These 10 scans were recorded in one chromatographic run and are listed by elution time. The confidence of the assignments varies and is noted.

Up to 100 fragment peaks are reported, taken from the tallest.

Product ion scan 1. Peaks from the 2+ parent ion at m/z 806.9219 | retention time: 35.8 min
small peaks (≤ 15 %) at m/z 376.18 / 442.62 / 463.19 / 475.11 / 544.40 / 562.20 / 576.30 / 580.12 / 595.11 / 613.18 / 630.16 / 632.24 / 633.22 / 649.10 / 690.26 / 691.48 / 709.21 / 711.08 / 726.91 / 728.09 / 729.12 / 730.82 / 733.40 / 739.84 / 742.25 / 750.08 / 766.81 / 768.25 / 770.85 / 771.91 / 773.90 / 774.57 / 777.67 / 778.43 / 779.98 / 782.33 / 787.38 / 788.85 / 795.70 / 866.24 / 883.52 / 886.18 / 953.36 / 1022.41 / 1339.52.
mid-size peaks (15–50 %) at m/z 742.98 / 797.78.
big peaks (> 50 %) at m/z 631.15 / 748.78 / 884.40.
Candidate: (+229.16)-TGSSS(+79.97)PPGGLSK(+229.16)
Reliability: good, 90%
Neutral mass: 1611.829 Da
Identified fragments: y1 at 376.18 | y2 at 463.19 | b3 at 475.11 | b4 at 562.20 | y3 at 576.30 | y10++ at 613.18 | b5-H3PO4 at 631.15 | b5-H3PO4 iso1 at 632.24 | y5 at 690.26 | b5-H2O at 711.08 | b5 at 729.12 | y6 at 787.38 | prec-H2O++ at 797.78 | y7 at 884.40 | y8-H3PO4 at 953.36

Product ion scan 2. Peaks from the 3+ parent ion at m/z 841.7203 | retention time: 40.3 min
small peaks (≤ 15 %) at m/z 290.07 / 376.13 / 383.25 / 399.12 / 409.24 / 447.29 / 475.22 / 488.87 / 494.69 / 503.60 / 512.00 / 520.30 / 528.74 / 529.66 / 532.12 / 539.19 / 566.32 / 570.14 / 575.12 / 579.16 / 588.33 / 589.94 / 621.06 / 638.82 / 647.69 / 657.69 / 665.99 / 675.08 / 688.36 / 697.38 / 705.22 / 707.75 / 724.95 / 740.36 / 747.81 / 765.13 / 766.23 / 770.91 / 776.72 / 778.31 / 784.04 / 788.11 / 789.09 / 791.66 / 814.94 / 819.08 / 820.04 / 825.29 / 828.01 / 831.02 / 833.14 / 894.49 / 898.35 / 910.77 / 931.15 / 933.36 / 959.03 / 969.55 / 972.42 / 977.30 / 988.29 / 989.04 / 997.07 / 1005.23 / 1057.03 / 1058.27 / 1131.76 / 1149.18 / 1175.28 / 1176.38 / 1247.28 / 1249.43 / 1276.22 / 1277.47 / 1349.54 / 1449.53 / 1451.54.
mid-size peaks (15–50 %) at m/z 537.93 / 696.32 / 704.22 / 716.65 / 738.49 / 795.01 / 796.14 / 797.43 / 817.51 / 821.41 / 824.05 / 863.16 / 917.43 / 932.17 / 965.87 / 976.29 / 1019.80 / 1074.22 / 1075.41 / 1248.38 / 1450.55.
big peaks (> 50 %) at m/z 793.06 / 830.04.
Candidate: (+229.16)-SASGGDLNGC(+57.02)VTTPNS(+79.97)PSLHSR
Reliability: good, 95%
Protein's organism: Mus musculus
Neutral mass: 2522.139 Da
Identified fragments: y7-H3PO4++ at 383.25 | y3 at 399.12 | a3 at 447.29 | b3 at 475.22 | b4 at 532.12 | y9++ at 537.93 | y10-H3PO4++ at 539.19 | y10++ at 588.33 | y11-H3PO4++ at 589.94 | y11++ at 638.82 | b12-H2O++ at 665.99 | y12++ at 688.36 | y6 at 696.32 | y6 iso1 at 697.38 | b6 at 704.22 | b6 iso1 at 705.22 | y14-H3PO4++ at 747.81 | b7 at 817.51 | y7 at 863.16 | y16++ at 910.77 | y9-H3PO4 at 976.29 | b9 at 988.29 | y9 at 1074.22 | y9 iso1 at 1075.41 | y12-H3PO4 at 1277.47 | b13 at 1449.53

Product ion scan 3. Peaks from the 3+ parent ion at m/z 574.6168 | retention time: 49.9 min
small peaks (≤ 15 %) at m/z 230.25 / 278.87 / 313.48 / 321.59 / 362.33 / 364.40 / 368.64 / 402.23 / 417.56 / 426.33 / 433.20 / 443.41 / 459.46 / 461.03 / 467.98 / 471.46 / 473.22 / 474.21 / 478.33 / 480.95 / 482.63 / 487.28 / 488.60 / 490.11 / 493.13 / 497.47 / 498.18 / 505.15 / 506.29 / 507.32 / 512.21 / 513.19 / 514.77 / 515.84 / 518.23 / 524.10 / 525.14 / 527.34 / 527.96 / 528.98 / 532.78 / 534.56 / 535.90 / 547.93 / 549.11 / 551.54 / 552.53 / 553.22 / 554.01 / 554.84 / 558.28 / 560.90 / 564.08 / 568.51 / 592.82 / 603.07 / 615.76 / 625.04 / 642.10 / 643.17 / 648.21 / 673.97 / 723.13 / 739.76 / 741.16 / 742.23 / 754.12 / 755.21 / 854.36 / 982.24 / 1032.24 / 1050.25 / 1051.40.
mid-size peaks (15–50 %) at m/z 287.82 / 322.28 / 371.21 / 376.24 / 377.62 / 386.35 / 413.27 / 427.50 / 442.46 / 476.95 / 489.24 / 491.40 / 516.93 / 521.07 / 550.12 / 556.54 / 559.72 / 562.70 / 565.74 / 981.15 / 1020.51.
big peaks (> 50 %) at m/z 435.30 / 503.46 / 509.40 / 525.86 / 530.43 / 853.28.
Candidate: (+229.16)-VM(+15.99)S(+79.97)PLQS(+79.97)PTK(+229.16)
Reliability: firm, 99%
Protein's organism: Mus musculus
Neutral mass: 1720.829 Da
Identified fragments: y3++ at 287.82 | y4++ at 371.21 | y1 at 376.24 | y5-H3PO4++ at 386.35 | b5++ at 427.50 | y5++ at 435.30 | b6-H3PO4++ or y6-H3PO4++ at 442.46 | y2 at 476.95 | b7-H3PO4++ at 525.86 | b7-H2O++ at 565.74 | b4-H3PO4 at 642.10 | y4 at 741.16 | y4 iso1 at 742.23 | b5-H3PO4 at 755.21 | b5 at 853.28 | b5 iso1 at 854.36 | b6 at 981.15 | b7-H3PO4 at 1050.25 | b7-H3PO4 iso1 at 1051.40

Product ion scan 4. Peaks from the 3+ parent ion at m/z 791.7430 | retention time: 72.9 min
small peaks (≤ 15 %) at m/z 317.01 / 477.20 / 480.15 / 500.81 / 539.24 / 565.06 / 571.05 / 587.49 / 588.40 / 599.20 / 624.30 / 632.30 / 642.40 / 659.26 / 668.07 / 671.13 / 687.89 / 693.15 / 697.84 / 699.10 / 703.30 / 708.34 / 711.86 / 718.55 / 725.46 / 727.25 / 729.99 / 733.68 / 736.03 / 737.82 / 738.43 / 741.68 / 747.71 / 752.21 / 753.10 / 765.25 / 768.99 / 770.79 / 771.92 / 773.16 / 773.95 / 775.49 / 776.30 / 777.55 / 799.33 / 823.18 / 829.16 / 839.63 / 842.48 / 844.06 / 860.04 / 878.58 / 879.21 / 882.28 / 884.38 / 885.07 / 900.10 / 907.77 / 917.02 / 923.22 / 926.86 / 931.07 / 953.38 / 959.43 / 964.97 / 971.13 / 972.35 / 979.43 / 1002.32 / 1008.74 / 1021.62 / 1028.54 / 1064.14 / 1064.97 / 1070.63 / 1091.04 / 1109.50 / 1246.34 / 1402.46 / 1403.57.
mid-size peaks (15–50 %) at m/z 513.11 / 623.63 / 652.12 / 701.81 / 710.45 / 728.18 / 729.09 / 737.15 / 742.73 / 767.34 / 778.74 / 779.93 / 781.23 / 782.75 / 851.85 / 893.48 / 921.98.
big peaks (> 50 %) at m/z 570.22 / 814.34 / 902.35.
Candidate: (+229.16)-AS(+79.97)PAGTAGGPVAGVATAGTGPVAAR
Reliability: good, 95%
Other candidates: (+229.16)-ASPAGT(+79.97)AGGPVAGVATAGTGPVAAR - speculative, 5%
Protein's organism: Mus musculus
Neutral mass: 2372.207 Da
Identified fragments (best match): y3 at 317.01 | y5 at 513.11 | b3 at 565.06 | y6 at 570.22 | y6 iso1 at 571.05 | b12++ at 623.63 | b13++ at 652.12 | y7 at 671.13 | b5 at 693.15 | y16++ at 697.84 | b14++ at 701.81 | y8 at 728.18 | y8 iso1 at 729.09 | b15++ at 737.15 | b7-H3PO4 at 767.34 | b6-H2O at 776.30 | b16-H2O++ at 778.74 | y9-H2O or y19-H2O++ at 781.23 | y9 at 799.33 | b17-H2O++ at 814.34 | b17++ at 823.18 | b18++ at 851.85 | y10-H2O or b20-H3PO4++ at 882.28 | b19-H2O++ at 893.48 | b19++ at 902.35 | b20-H2O++ or b8 at 921.98 | b20++ at 931.07 | y23++ or y11-H2O at 953.38 | b21++ or b9 at 979.43 | b23++ at 1064.97 | b24-H2O++ at 1091.04 | b12 at 1246.34 | b14 at 1402.46 | b14 iso1 at 1403.57

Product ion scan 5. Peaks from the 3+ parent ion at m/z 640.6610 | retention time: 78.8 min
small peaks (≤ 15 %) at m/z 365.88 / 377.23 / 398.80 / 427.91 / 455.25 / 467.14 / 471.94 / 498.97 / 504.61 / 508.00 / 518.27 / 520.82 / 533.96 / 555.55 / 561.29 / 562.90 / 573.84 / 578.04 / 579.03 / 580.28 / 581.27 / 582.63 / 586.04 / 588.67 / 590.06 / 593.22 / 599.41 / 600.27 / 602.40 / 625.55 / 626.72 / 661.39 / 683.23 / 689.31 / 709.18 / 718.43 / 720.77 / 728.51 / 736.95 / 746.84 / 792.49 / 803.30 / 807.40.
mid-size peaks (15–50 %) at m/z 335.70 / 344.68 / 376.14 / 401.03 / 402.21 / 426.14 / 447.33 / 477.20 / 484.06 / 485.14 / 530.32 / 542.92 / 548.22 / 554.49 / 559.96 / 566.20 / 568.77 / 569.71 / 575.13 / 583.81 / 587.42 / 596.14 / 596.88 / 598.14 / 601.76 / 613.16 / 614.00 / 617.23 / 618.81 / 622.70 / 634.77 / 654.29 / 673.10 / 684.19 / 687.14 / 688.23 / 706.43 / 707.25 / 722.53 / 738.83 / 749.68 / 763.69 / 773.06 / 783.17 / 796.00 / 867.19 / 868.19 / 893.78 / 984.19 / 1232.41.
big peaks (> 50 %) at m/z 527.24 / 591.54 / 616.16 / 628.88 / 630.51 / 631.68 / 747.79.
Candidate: (+229.16)-ATPGNLGS(+79.97)SVLAS(+79.97)K(+229.16)
Reliability: tentative, 60%
Other candidates: (+229.16)-AT(+79.97)PGNLGSSVLAS(+79.97)K(+229.16) - speculative, 15%; (+229.16)-ATPGNLGSS(+79.97)VLAS(+79.97)K(+229.16) - speculative, 15%
Protein's organism: Mus musculus
Neutral mass: 1918.961 Da
Identified fragments (best match): y1 at 376.14 | y1 iso1 at 377.23 | b2 at 402.21 | b8-H3PO4++ at 455.25 | b9-H3PO4++ at 498.97 | b9++ or b10-H3PO4++ at 548.22 | y5-H3PO4 at 728.51 | b13++ at 773.06

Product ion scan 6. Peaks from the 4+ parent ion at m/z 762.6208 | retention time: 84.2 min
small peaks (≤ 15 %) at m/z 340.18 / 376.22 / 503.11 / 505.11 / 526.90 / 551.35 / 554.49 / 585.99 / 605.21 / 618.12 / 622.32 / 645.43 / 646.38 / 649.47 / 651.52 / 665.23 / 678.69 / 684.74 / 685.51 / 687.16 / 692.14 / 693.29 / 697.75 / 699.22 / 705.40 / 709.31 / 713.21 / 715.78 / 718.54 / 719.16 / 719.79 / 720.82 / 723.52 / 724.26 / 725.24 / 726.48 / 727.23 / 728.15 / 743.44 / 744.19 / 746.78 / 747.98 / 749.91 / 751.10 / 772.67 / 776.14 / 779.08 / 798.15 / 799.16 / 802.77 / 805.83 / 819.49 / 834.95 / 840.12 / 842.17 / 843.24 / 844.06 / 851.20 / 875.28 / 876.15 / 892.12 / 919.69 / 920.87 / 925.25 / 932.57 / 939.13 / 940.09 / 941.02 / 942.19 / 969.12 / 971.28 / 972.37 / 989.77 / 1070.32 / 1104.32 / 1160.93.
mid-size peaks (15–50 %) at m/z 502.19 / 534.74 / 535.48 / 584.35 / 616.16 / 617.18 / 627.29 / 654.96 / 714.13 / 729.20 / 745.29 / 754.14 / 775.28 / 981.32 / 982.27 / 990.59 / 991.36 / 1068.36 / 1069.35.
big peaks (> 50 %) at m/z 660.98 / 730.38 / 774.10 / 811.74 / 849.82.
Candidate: (+229.16)-QTHESSRS(+79.97)DLVAEETPELLNPETR
Reliability: speculative, 30%
Other candidates: (+229.16)-QTHESS(+79.97)RSDLVAEETPELLNPETR - speculative, 20%; (+229.16)-QT(+79.97)HESSRSDLVAEETPELLNPETR - speculative, 15%; (+229.16)-QTHES(+79.97)SRSDLVAEETPELLNPETR - speculative, 15%
Neutral mass: 3046.454 Da
Identified fragments (best match): y4 at 502.19 | y4 iso1 at 503.11 | y9++ at 534.74 | y5 at 616.16 | y5 iso1 at 617.18 | y12++ at 714.13 | b11-H3PO4++ at 726.48 | y6 at 729.20 | y13++ at 749.91 | b13++ at 875.28 | y8 at 971.28 | b15-H2O++ at 981.32 | b15++ at 990.59 | y9 at 1068.36

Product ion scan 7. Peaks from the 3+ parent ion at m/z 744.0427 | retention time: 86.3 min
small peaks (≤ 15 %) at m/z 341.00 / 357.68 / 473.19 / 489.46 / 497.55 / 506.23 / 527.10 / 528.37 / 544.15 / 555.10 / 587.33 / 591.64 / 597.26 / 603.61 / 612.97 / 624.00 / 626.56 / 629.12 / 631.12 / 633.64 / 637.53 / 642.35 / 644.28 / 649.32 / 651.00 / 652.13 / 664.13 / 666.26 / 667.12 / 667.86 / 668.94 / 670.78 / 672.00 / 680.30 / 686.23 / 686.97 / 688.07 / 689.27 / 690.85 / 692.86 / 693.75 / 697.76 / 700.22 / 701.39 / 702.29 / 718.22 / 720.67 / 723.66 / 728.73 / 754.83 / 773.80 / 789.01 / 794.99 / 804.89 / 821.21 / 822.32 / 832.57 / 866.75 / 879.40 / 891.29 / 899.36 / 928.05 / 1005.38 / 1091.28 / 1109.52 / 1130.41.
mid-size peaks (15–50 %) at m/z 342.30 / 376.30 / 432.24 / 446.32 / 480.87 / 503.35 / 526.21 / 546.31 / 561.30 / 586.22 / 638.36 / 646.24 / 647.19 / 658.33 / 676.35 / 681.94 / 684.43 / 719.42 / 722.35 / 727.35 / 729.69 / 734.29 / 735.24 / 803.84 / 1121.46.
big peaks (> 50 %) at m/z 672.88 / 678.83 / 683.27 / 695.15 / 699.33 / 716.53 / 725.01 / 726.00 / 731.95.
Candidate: (+229.16)-RAS(+79.97)PGLSMPSSS(+79.97)PPIK(+229.16)
Reliability: fair, 70%
Other candidates: (+229.16)-RAS(+79.97)PGLSMPSS(+79.97)SPPIK(+229.16) - speculative, 10%; (+229.16)-RAS(+79.97)PGLSMPS(+79.97)SSPPIK(+229.16) - speculative, 10%
Protein's organism: Mus musculus
Neutral mass: 2229.106 Da
Identified fragments (best match): b5-H3PO4++ at 341.00 | y1 at 376.30 | b6++ at 446.32 | y2 at 489.46 | b8-H3PO4++ at 506.23 | b3-H3PO4 at 526.21 | b3-H3PO4 iso1 at 527.10 | b8-H2O++ at 546.31 | b9-H3PO4++ or b8++ at 555.10 | y8++ at 561.30 | y3 at 586.22 | y3 iso1 at 587.33 | y10++ at 670.78 | b11-H2O++ at 681.94 | y4 at 683.27 | y4 iso1 at 684.43 | b11++ at 690.85 | y11++ at 727.35 | b13-H3PO4++ at 773.80 | y13++ at 803.84 | b15++ at 928.05 | b8 at 1109.52 | y8 at 1121.46

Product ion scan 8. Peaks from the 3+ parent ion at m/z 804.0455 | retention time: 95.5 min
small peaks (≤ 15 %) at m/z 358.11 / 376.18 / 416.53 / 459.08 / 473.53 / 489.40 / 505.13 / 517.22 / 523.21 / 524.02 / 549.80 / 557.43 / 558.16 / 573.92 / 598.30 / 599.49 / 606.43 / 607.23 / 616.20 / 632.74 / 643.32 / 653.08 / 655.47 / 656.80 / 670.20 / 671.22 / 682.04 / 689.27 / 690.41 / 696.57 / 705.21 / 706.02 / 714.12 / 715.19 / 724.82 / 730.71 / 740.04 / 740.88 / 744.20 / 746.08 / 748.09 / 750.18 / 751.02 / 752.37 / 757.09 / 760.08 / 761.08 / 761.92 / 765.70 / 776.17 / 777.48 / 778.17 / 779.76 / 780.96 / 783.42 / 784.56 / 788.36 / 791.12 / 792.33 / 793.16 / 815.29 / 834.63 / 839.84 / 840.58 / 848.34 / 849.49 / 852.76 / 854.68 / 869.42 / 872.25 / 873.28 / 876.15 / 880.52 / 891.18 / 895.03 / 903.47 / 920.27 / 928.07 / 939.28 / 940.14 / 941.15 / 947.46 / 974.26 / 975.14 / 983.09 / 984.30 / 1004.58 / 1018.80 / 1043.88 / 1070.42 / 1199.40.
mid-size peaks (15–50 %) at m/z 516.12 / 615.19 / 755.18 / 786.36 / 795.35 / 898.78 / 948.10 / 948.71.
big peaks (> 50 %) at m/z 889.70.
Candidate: (+229.16)-QPSGAGLC(+57.02)DIT(+79.97)EGTVVPEDR
Reliability: good, 90%
Other candidates: (+229.16)-QPSGAGLC(+57.02)DITEGT(+79.97)VVPEDR - speculative, 5%
Protein's organism: Mus musculus
Neutral mass: 2409.115 Da
Identified fragments (best match): b1 at 358.11 | y4 at 516.12 | y4 iso1 at 517.22 | y5 at 615.19 | b5 at 670.20 | y7 at 815.29 | b15-H2O++ at 889.70 | b16-H3PO4++ or b15++ at 898.78 | b16-H2O++ or b16-NH3++ at 939.28 | b16++ at 948.10

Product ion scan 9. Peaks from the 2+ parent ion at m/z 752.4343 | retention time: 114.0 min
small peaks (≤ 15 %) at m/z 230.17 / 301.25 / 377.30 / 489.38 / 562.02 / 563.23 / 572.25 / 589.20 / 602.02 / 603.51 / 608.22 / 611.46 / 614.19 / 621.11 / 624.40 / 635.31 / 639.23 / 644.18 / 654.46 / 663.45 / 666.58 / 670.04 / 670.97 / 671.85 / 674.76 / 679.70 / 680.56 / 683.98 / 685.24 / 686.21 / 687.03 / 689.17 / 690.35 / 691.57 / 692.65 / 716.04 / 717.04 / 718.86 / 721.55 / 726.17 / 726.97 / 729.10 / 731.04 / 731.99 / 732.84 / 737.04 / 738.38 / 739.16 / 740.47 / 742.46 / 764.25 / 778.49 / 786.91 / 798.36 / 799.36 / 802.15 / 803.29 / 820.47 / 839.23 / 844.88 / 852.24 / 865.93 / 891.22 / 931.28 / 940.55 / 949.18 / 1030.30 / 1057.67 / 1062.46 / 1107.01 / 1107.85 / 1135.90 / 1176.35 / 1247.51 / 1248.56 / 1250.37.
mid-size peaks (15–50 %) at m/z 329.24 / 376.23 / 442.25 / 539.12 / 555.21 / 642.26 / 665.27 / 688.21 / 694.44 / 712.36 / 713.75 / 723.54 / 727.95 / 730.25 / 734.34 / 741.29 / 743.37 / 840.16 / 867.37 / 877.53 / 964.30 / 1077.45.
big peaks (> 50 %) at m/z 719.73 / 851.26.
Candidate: (+229.16)-VLISVGS(+79.97)YK(+229.16)
Reliability: firm, 99%
Protein's organism: Mus musculus
Neutral mass: 1502.854 Da
Identified fragments: a1 at 301.25 | b1 at 329.24 | y1 at 376.23 | y1 iso1 at 377.30 | b2 at 442.25 | y2 at 539.12 | b3 at 555.21 | y3-H3PO4 at 608.22 | b4-H2O at 624.40 | b4 at 642.26 | y4-H3PO4 at 665.27 | y3-H2O at 688.21 | b5 at 741.29 | b5 iso1 at 742.46 | prec-H2O++ at 743.37 | y5-H3PO4 at 764.25 | b6 at 798.36 | b6 iso1 at 799.36 | y6-H3PO4 at 851.26 | y6-H3PO4 iso1 at 852.24 | b7-H3PO4 at 867.37 | y6-H2O at 931.28 | y6 at 949.18 | y7-H3PO4 at 964.30 | b8-H3PO4 at 1030.30 | y7 at 1062.46 | y8-H3PO4 at 1077.45

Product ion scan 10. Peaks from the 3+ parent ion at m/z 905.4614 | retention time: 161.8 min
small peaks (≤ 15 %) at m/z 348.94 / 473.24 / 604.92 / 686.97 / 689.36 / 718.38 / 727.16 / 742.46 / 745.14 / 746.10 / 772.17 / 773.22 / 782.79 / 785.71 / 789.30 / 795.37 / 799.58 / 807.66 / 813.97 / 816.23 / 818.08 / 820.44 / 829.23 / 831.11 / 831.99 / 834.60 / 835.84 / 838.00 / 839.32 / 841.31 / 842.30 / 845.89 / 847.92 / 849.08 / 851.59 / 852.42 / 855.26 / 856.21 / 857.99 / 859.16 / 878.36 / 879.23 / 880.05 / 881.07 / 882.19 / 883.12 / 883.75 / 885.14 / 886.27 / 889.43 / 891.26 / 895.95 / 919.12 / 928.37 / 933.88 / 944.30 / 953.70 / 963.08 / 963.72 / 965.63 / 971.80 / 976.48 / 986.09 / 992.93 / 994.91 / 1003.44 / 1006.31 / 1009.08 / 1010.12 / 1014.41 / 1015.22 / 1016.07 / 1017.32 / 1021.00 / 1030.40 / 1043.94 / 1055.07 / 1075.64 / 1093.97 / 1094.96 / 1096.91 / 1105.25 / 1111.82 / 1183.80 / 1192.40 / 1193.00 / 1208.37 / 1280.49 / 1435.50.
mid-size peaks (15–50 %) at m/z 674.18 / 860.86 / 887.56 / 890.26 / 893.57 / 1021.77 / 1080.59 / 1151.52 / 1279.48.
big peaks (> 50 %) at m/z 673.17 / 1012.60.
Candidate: (+229.16)-LSVS(+79.97)SLLAAGAPM(+15.99)SSSASVPNLSSR
Reliability: tentative, 55%
Other candidates: (+229.16)-LS(+79.97)VSSLLAAGAPM(+15.99)SSSASVPNLSSR - speculative, 30%; (+229.16)-LSVSS(+79.97)LLAAGAPM(+15.99)SSSASVPNLSSR - speculative, 15%
Protein's organism: Mus musculus
Neutral mass: 2713.362 Da
Identified fragments (best match): y3 at 348.94 | y6 at 673.17 | y6 iso1 at 674.18 | y14++ at 718.38 | y7 at 772.17 | y8-H2O at 841.31 | y8-NH3 at 842.30 | y8 at 859.16 | b6-H2O at 878.36 | b17++ at 928.37 | b19-H2O++ at 1012.60 | y10 at 1017.32 | b20-H3PO4++ at 1021.00 | b19++ at 1021.77 | y23-H3PO4++ or y22++ at 1093.97 | b9 at 1151.52 | b10 at 1208.37 | b11 at 1279.48 | b11 iso1 at 1280.49 | y14 at 1435.50

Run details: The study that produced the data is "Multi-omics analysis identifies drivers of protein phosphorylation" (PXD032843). The sample was sourced from Mus musculus. The study asks which genetic factors drive protein phosphorylation across genetically diverse mice. Heart, kidney and liver from one male and one female mouse of each of 58 Collaborative Cross strains were profiled for proteins, phosphopeptides and transcripts. Phosphorylation QTL were mapped and mediation analysis identified kinases and other regulators. Each run is a TMT multiplex of many mice. Conditions of this sample: strain: Collaborative Cross strains (mixed in multiplex); material: liver; treatment: fasted 6 hours; extract: Fe-NTA phosphopeptide enrichment; multiplexed samples: male and female mice of 58 Collaborative Cross strains plus pooled reference. Protease: trypsin. Fragmented by CID. Fragments were measured at unit resolution, so match them within 0.5 m/z.